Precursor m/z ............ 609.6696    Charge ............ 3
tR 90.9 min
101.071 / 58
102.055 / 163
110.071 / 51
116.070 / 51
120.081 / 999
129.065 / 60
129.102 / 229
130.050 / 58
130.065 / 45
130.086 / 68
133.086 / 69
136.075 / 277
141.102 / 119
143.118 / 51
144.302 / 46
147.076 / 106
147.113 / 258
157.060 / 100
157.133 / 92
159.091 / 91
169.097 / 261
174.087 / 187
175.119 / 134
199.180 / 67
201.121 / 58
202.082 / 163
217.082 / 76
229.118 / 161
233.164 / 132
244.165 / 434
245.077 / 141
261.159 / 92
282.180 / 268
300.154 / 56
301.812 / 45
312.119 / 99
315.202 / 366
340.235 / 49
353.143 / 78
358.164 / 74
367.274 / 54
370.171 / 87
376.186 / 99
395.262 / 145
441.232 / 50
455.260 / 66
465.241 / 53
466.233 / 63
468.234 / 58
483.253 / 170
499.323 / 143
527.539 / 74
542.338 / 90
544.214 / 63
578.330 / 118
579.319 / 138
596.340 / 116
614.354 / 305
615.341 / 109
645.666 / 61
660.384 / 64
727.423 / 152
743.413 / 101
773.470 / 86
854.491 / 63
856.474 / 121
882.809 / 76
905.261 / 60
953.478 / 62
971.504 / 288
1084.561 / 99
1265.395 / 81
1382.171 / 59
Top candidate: NSPAILFIDEIDAIAPK [very high, 99%]
PTMs: none
Molecular formula: C84H135N19O26
Theoretical neutral mass: 1825.9826 Da
Precursor error: +2.4 ppm
Share of listed intensity explained: 65%
Bonds covered: 11 of 16
Fragment assignments:
* 102.055 = imm E
* 120.081 = imm F
* 129.102 = y1-H2O
* 130.086 = y1-NH3
* 141.102 = int. PA-CO
* 147.113 = y1
* 169.097 = int. PA
* 174.087 = a2
* 201.121 = int. ID-CO
* 202.082 = b2
* 217.082 = int. DE-CO
* 229.118 = int. ID
* 233.164 = int. LF-CO
* 244.165 = y2
* 245.077 = int. DE
* 261.159 = int. LF
* 282.180 = int. PAI
* 300.154 = int. IDA
* 315.202 = y3
* 353.143 = b4-NH3
* 370.171 = b4
* 376.186 = int. FID
* 395.262 = int. PAIL
* 455.260 = a5
* 465.241 = b5-H2O
* 466.233 = b5-NH3
* 483.253 = b5
* 499.323 = y5
* 578.330 = b6-H2O
* 579.319 = b6-NH3
* 596.340 = b6
* 614.354 = y6
* 743.413 = b7
* 856.474 = y8

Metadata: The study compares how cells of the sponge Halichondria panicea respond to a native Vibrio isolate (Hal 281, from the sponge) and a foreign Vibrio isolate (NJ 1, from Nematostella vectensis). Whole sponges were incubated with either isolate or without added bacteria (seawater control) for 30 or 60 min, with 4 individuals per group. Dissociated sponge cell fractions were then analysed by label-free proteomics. Sample conditions: organism: Halichondria panicea; material: dissociated sponge cells. Protein digestion was performed with trypsin. MS/MS on Q Exactive Plus, fragmentation by HCD.